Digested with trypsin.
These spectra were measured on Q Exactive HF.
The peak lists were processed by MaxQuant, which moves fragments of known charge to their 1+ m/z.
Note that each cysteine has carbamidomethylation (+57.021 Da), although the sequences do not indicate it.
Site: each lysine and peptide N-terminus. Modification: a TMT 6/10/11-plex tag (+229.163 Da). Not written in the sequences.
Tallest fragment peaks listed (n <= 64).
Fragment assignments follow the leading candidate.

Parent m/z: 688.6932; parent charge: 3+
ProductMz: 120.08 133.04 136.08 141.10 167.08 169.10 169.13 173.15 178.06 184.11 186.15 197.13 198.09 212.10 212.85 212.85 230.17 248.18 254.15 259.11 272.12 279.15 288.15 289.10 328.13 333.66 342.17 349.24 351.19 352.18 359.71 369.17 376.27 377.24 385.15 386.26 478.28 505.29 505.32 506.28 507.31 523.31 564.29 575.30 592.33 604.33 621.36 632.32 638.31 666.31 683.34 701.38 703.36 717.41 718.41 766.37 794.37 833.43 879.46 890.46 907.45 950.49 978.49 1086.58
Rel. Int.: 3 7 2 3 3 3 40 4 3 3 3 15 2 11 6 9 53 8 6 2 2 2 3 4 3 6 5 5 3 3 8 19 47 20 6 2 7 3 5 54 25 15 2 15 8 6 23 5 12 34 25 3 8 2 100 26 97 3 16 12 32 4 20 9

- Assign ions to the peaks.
  immonium F = 120.08; immonium C(cam) = 133.04; internal AP-CO = 141.10; internal AP = 169.10; internal PV-CO = 169.13; internal PN-CO = 184.11; internal PV = 197.13; internal PN = 212.10; intact tag = 230.17; internal PVG = 254.15; internal VGD = 272.12; internal CQ = 289.10; a1 = 349.24; y4-NH3++ = 351.19; y4++ = 359.71; internal PVGD = 369.17; y1 = 376.27; b1 = 377.24; a2 = 478.28; b2 = 506.28; y2 = 507.31; y3-NH3 = 604.33; y3 = 621.36; a3 = 638.31; b3 = 666.31; y4-NH3 = 701.38; y4 = 718.41; a4 = 766.37; b4 = 794.37; y5 = 833.43; a5 = 879.46; y6 = 890.46; b5 = 907.45; a6 = 950.49; b6 = 978.49; y8 = 1086.58

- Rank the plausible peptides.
  FECQLAPVGDPNMK [secure, 99%]

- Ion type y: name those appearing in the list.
  y1, y2, y3, y4, y5, y6 and y8.

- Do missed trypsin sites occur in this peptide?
  It has none.

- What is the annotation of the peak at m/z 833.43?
  m/z 833.43 is y5: the last 5 residues (DPNMK), charge 1+.

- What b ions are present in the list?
  b1, b2, b3, b4, b5 and b6.